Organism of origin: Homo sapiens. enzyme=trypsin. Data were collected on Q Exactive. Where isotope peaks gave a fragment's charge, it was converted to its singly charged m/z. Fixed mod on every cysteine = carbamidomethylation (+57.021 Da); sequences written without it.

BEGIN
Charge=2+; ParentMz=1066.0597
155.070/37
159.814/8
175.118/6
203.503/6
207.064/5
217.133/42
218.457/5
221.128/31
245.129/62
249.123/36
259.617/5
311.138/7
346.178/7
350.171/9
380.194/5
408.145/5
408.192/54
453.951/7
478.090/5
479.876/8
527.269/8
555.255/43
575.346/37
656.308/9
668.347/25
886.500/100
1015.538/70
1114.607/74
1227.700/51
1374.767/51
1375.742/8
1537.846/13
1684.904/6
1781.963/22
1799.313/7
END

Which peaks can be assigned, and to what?
175.118 y1 +R, 575.346 y5, 886.500 y8 +PVD, 1015.538 y9 +E, 1114.607 y10 +V, 1227.700 y11 +L, 1374.767 y12 +F, 1537.846 y13 +Y, 1684.904 y14 +F, 1781.963 y15 +P, 249.123 b2 +TF, 350.171 b3 +T, 221.128 a2, 217.133 int. PF-CO, 245.129 int. PF, 311.138 int. FY, 346.178 int. FTP, 408.192 int. PFY, 668.347 int. PFYFL

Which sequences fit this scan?
TFTPFYFLVEPVDTLSVR [0.99]